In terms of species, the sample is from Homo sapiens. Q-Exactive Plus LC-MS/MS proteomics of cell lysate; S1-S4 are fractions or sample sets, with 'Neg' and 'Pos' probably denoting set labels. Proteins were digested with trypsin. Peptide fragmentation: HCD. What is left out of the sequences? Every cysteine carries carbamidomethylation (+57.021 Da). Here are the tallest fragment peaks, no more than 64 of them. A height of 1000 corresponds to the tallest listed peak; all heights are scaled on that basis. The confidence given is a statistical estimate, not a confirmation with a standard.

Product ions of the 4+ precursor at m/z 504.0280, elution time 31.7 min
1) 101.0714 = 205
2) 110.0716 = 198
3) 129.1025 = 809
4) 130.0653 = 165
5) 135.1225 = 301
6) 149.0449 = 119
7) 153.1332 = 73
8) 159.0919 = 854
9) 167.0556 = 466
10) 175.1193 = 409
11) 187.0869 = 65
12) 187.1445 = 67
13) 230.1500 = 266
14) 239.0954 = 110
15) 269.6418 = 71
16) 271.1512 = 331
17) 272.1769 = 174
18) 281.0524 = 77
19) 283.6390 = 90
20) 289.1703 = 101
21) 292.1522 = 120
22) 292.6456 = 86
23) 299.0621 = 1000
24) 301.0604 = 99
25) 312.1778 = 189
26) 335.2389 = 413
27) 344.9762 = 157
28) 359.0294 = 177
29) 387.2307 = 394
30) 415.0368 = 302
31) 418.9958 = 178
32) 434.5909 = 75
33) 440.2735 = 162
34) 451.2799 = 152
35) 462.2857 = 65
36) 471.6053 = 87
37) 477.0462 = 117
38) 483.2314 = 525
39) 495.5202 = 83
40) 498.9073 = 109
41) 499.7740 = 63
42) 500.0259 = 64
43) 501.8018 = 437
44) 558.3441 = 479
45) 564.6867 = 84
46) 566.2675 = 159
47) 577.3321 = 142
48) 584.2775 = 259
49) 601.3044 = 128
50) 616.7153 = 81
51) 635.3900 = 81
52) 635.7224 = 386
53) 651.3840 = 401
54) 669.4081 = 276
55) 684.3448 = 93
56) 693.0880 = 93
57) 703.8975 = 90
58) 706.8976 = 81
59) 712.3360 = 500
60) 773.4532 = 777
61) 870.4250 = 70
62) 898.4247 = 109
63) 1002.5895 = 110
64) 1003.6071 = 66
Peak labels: 101.0714 -> imm Q, 110.0716 -> imm H, 159.0919 -> imm W, 175.1193 -> y1, 230.1500 -> internal TK, 271.1512 -> b2, 283.6390 -> b5-H2O²⁺, 289.1703 -> y4²⁺, 292.6456 -> b5²⁺, 312.1778 -> y2, 387.2307 -> y6²⁺, 434.5909 -> y10³⁺, 440.2735 -> y3, 451.2799 -> y7²⁺, 462.2857 -> internal KPVH, 483.2314 -> b4, 499.7740 -> parent-NH3⁴⁺, 500.0259 -> parent-NH3⁴⁺ M+1, 501.8018 -> y8²⁺, 558.3441 -> y9²⁺, 566.2675 -> b5-H2O, 577.3321 -> y4, 584.2775 -> b5, 651.3840 -> y10²⁺, 684.3448 -> a6, 706.8976 -> y11-NH3²⁺, 712.3360 -> b6, 773.4532 -> y6, 870.4250 -> a7, 898.4247 -> b7, 1002.5895 -> y8
Best match: RNPDTQWITKPVHKHR (high, 99%)
Mods: none; Calculated monoisotopic mass: 2012.0817 Da; Intensity explained: 54%; Backbone bonds with an ion: 12 of 15; Protein match: Large ribosomal subunit protein eL15 (RPL15, P61313); Residues whose order the peaks leave open: R1-N2, P3-D4, P11-V12